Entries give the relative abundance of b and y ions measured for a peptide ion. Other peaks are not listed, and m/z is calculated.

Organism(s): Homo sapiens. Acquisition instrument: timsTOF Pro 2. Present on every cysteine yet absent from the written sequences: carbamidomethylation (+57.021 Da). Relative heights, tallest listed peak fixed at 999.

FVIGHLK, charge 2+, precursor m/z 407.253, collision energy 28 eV
260.197 <335> <y2>
397.256 <43> <y3>
454.277 <999> <y4>
567.361 <722> <y5>
666.430 <421> <y6>

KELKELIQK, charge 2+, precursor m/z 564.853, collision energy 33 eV
258.145 <653> <b2>
275.171 <788> <y2>
371.229 <618> <b3>
388.255 <351> <y3>
499.324 <578> <b4>
501.340 <613> <y4>
628.366 <231> <b5>
630.382 <969> <y5>
741.451 <306> <b6>
758.477 <598> <y6>
854.535 <758> <b7>
871.561 <999> <y7>
982.593 <397> <b8>
1000.604 <969> <y8>

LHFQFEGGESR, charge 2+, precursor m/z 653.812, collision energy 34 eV
398.219 <827> <b3>
505.237 <784> <y5>
526.277 <623> <b4>
634.279 <569> <y6>
673.346 <999> <b5>
781.348 <601> <y7>
909.406 <462> <y8>
1056.474 <483> <y9>

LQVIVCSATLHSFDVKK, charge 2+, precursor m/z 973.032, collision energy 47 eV
242.150 <597> <b2>
374.276 <503> <y3>
454.302 <431> <b4>
489.303 <345> <y4>
553.371 <417> <b5>
713.401 <481> <b6>
723.404 <503> <y6>
972.518 <237> <b9>
973.547 <999> <y8>
1085.602 <367> <b10>
1232.663 <295> <y11>
1392.694 <259> <y12>
1604.846 <151> <y14>

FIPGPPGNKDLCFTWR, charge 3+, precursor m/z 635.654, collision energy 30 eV
261.160 <575> <b2>
385.176 <256> <y5++>
462.246 <500> <y3>
563.279 <552> <y8++>
609.314 <122> <y4>
648.811 <407> <y10++>
666.361 <238> <b7>
697.338 <459> <y11++>
745.864 <999> <y12++>
769.345 <197> <y5>
774.375 <593> <y13++>
822.901 <813> <y14++>
882.429 <325> <y6>
997.456 <209> <y7>
1393.668 <354> <y11>

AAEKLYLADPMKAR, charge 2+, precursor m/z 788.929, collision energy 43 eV
374.251 <888> <y3>
400.219 <666> <b4>
513.303 <999> <b5>
602.344 <744> <y5>
676.366 <377> <b6>
717.371 <677> <y6>
788.408 <522> <y7>
789.451 <888> <b7>
901.492 <810> <y8>
975.515 <921> <b9>
1064.556 <389> <y9>
1177.640 <633> <y10>
1305.735 <477> <y11>

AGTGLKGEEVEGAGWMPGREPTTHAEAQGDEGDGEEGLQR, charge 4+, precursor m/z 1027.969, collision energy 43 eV
303.178 <999> <y2>
473.283 <634> <y4>
585.336 <309> <b7>
714.378 <430> <b8>
731.368 <585> <y6>
788.390 <731> <y7>
843.421 <447> <b9>
899.385 <861> <y17++>
903.417 <731> <y8>
942.489 <349> <b10>
960.438 <593> <y9>
1006.978 <739> <b20++>
1204.508 <731> <y11>
1225.082 <796> <b24++>
1261.529 <366> <y12>
1325.122 <447> <b26++>

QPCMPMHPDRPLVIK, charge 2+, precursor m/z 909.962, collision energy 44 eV
260.197 <578> <y2>
386.149 <638> <b3>
614.242 <806> <b5>
725.503 <903> <y6>
937.583 <999> <y8>
1074.642 <746> <y9>
1250.523 <373> <b10>
1302.735 <481> <y11>
1433.776 <650> <y12>

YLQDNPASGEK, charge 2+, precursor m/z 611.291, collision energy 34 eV
277.155 <861> <b2>
333.177 <712> <y3>
405.213 <475> <b3>
420.209 <481> <y4>
491.246 <524> <y5>
520.240 <643> <b4>
588.299 <999> <y6>
634.283 <774> <b5>
702.342 <244> <y7>
802.373 <250> <b7>
817.369 <837> <y8>
945.427 <331> <y9>
946.427 <456> <b9>
1058.511 <437> <y10>

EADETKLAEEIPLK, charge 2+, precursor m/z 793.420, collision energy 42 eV
357.250 <999> <y3>
445.157 <290> <b4>
470.334 <174> <y4>
546.204 <236> <b5>
599.376 <348> <y5>
674.299 <388> <b6>
728.419 <330> <y6>
787.383 <219> <b7>
799.456 <352> <y7>
858.420 <174> <b8>
912.540 <201> <y8>
987.463 <214> <b9>
1040.635 <201> <y9>
1116.505 <49> <b10>
1141.683 <214> <y10>
1229.590 <232> <b11>

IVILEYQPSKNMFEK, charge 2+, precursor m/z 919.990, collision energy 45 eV
276.155 <749> <y2>
326.244 <656> <b3>
423.224 <999> <y3>
439.328 <468> <b4>
554.264 <749> <y4>
568.370 <978> <b5>
668.307 <864> <y5>
731.434 <448> <b6>
859.492 <739> <b7>
883.434 <656> <y7>
980.487 <770> <y8>
1108.546 <135> <y9>
1171.672 <437> <b10>
1271.609 <770> <y10>
1285.715 <260> <b11>
1400.651 <333> <y11>
1416.755 <385> <b12>
1513.736 <135> <y12>